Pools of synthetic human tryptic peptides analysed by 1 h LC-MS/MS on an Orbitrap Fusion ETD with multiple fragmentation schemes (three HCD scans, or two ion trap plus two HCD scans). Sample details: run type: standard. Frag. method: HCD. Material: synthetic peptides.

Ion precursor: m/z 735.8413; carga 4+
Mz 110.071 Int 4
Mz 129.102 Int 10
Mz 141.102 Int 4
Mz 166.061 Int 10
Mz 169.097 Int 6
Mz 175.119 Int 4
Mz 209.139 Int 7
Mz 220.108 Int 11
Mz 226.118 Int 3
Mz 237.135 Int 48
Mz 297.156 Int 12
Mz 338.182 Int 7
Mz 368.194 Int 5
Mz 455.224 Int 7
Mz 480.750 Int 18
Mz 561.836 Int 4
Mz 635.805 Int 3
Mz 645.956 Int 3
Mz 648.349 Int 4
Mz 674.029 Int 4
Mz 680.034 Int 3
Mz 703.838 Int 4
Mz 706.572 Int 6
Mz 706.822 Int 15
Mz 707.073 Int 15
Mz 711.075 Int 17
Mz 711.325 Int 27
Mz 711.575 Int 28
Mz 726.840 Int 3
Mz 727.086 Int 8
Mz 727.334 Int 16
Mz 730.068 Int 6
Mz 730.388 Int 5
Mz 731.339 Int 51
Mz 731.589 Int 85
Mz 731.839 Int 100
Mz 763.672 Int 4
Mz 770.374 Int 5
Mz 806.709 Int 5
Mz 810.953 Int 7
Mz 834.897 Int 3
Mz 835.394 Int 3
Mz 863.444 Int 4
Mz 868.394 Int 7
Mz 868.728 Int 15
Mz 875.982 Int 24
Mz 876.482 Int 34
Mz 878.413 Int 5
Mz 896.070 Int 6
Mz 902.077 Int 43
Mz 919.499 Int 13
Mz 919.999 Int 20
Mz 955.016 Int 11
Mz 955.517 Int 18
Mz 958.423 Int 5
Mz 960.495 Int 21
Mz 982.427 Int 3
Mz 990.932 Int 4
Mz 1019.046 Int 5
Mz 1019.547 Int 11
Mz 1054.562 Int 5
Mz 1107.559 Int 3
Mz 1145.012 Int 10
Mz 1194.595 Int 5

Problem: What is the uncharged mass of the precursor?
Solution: That works out to 2939.336 Da: (m/z − 1.00728) × 4.

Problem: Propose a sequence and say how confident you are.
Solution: VHTGEKPFEC[Carbamidomethyl]SEC[Carbamidomethyl]GKSFPQSC[Carbamidomethyl]SLLR - 99%

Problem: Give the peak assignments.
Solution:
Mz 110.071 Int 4 [immonium H]
Mz 129.102 Int 10 [unassigned]
Mz 141.102 Int 4 [unassigned]
Mz 166.061 Int 10 [unassigned]
Mz 169.097 Int 6 [unassigned]
Mz 175.119 Int 4 [y1]
Mz 209.139 Int 7 [a2]
Mz 220.108 Int 11 [unassigned]
Mz 226.118 Int 3 [int. PQ]
Mz 237.135 Int 48 [b2]
Mz 297.156 Int 12 [unassigned]
Mz 338.182 Int 7 [b3]
Mz 368.194 Int 5 [y6^2]
Mz 455.224 Int 7 [unassigned]
Mz 480.750 Int 18 [y8^2]
Mz 561.836 Int 4 [unassigned]
Mz 635.805 Int 3 [unassigned]
Mz 645.956 Int 3 [unassigned]
Mz 648.349 Int 4 [y5]
Mz 674.029 Int 4 [unassigned]
Mz 680.034 Int 3 [unassigned]
Mz 703.838 Int 4 [unassigned]
Mz 706.572 Int 6 [unassigned]
Mz 706.822 Int 15 [unassigned]
Mz 707.073 Int 15 [unassigned]
Mz 711.075 Int 17 [y24^4]
Mz 711.325 Int 27 [y24^4 isotope]
Mz 711.575 Int 28 [y24^4 2nd isotope]
Mz 726.840 Int 3 [unassigned]
Mz 727.086 Int 8 [unassigned]
Mz 727.334 Int 16 [unassigned]
Mz 730.068 Int 6 [unassigned]
Mz 730.388 Int 5 [unassigned]
Mz 731.339 Int 51 [precursor-H2O^4]
Mz 731.589 Int 85 [precursor-NH3^4]
Mz 731.839 Int 100 [precursor-NH3^4 isotope]
Mz 763.672 Int 4 [y19^3]
Mz 770.374 Int 5 [y13^2]
Mz 806.709 Int 5 [unassigned]
Mz 810.953 Int 7 [unassigned]
Mz 834.897 Int 3 [y14^2]
Mz 835.394 Int 3 [y14^2 isotope]
Mz 863.444 Int 4 [y7]
Mz 868.394 Int 7 [y22^3]
Mz 868.728 Int 15 [y22^3 isotope]
Mz 875.982 Int 24 [unassigned]
Mz 876.482 Int 34 [unassigned]
Mz 878.413 Int 5 [y15^2]
Mz 896.070 Int 6 [unassigned]
Mz 902.077 Int 43 [y23^3]
Mz 919.499 Int 13 [unassigned]
Mz 919.999 Int 20 [unassigned]
Mz 955.016 Int 11 [unassigned]
Mz 955.517 Int 18 [unassigned]
Mz 958.423 Int 5 [y16^2]
Mz 960.495 Int 21 [y8]
Mz 982.427 Int 3 [b17-NH3^2]
Mz 990.932 Int 4 [b17^2]
Mz 1019.046 Int 5 [unassigned]
Mz 1019.547 Int 11 [unassigned]
Mz 1054.562 Int 5 [unassigned]
Mz 1107.559 Int 3 [y9]
Mz 1145.012 Int 10 [y19^2]
Mz 1194.595 Int 5 [y10]